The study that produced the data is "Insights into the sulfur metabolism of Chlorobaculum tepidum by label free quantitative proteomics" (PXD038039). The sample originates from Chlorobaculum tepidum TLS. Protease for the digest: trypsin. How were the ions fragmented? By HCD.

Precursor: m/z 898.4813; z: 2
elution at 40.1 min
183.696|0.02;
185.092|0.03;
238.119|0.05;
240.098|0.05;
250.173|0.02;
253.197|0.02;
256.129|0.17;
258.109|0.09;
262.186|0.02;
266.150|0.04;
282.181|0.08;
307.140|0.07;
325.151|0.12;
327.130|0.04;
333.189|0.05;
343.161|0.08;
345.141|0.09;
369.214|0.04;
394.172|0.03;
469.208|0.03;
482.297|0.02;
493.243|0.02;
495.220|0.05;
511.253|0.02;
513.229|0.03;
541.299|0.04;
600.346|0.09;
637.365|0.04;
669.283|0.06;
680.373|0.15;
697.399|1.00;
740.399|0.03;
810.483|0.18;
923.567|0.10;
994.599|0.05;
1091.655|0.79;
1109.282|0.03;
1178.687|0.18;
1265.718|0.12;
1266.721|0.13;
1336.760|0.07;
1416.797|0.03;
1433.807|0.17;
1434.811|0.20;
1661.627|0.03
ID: SSTSPASSPALLPPAVTGR 99%
Mods: none; Elemental formula: C77H130N22O27; Theoretical neutral mass: 1794.9476 Da; Mass error: +0.3 ppm; Explained intensity: 84%; Bond coverage: 11 of 18; Protein: Membrane protein, putative (CT0740, Q8KEE9); Residues: 309-327; Protein's organism: Chlorobaculum tepidum; Observed mass: 1794.948 Da; Stretches of unproven order: S1-S4, P14-V16, T17-R19
Identified fragments: 185.092 (int SP), 238.119 (int SPA-18), 256.129 (int SPA), 258.109 (b3-18), 266.150 (int PPA), 282.181 (int PAL), 333.189 (y3), 343.161 (int SPAS), 345.141 (b4-18), 369.214 (int SPAL), 511.253 (int PASSPA), 513.229 (b6-18), 600.346 (y6), 680.373 (y7-17), 697.399 (y7), 810.483 (y8), 923.567 (y9), 994.599 (y10), 1091.655 (y11), 1178.687 (y12), 1265.718 (y13), 1266.721 (y13+i), 1336.760 (y14), 1433.807 (y15), 1434.811 (y15+i)